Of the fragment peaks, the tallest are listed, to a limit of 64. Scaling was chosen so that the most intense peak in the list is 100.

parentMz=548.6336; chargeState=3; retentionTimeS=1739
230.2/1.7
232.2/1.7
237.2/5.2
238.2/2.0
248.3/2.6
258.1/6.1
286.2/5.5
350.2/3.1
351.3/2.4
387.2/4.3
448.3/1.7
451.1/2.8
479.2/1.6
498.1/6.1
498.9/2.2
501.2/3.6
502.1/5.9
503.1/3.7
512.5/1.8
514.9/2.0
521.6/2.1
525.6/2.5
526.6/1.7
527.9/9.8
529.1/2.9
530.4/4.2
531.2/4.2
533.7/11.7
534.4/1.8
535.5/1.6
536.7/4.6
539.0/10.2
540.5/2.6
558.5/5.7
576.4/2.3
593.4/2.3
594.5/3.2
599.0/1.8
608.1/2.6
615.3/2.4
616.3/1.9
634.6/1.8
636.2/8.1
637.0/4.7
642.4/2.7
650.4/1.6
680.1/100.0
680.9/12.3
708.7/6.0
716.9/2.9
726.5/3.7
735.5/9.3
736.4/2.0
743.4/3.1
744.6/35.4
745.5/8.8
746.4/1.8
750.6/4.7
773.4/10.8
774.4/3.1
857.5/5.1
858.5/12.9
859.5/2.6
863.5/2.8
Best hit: [+57.0215]-VESGVLTKPVEAETK (confidence 0.80) or something else (confidence 0.20)
Measured neutral mass: 1642.879 Da
Fragment ions:
mz,ion
248.3,y2
773.4,y7
387.2,y7++
558.5,y10++
636.2,y12++
680.1,y13++
744.6,y14++
286.2,b2
642.4,b6
743.4,b7
735.5,y14-H2O++
258.1,a2
774.4,y7 13C

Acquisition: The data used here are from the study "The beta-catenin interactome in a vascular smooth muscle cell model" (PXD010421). The specimen is from Rattus norvegicus. Recorded for this sample: strain: A10 (ATCC CRL-1476); material: aortic vascular smooth muscle cells; medium: high glucose DMEM with 10% fetal bovine serum; treatment: rabbit serum control pull-down; extract: immunoprecipitate eluate. Digestion was done with trypsin. Instrument: LTQ Orbitrap Elite (fragmentation by CID). Fragment m/z values are accurate only to about 0.5.